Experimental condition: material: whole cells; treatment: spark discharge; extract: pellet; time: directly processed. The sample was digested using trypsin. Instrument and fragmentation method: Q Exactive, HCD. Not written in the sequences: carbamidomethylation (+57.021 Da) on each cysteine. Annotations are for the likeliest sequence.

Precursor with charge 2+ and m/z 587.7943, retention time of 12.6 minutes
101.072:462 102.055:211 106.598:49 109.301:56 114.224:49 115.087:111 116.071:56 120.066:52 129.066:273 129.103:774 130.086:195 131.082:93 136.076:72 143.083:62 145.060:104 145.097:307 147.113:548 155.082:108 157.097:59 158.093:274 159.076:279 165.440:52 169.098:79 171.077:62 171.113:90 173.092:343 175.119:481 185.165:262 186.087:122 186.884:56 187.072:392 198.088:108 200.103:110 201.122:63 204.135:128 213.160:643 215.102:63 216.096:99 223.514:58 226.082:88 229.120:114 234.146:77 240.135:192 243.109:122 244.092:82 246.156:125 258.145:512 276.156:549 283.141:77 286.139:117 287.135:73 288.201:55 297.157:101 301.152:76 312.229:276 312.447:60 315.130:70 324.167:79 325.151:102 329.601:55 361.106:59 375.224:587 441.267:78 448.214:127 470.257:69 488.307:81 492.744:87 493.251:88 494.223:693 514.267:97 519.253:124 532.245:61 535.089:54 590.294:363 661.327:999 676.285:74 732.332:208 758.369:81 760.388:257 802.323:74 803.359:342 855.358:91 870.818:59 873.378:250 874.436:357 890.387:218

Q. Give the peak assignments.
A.
  175.119 y1
  448.214 y4
  519.253 y5
  590.294 y6
  661.327 y7
  760.388 y8
  874.436 y9
  173.092 b2
  301.152 b3
  514.267 b5
  158.093 y1-NH3
  287.135 y2-NH3
  492.744 y10-H2O 2+
  155.082 b2-H2O
  283.141 b3-H2O
  145.097 a2
  198.088 internal ASG-H2O
  216.096 internal ASG
  101.072 Imm-Q
  102.055 Imm-E
  493.251 y10-H2O 2+ M+1

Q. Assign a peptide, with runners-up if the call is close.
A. TAQNVAAASGER - firm

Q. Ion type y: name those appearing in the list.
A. y1, y4, y5, y6, y7, y8 and y9.

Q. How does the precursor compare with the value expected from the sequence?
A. m/z (calc) = 587.7942; error = +0.2 ppm.